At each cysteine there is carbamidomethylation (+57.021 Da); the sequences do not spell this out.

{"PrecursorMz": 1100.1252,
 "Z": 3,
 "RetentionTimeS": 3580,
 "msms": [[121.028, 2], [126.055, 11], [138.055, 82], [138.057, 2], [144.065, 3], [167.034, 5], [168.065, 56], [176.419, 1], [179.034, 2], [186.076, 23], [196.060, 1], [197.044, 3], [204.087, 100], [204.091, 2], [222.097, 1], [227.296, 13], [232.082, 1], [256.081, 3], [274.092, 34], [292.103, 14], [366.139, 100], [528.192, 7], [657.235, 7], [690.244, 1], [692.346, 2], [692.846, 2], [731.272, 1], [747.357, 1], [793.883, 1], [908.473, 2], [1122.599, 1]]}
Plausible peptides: unknown
Observed mass: 3297.354 Da

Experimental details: Origin (species): Homo sapiens. Proteolysis was carried out with trypsin. The peptide ions were fragmented by HCD; the mass spectrometer was Orbitrap Exploris 480.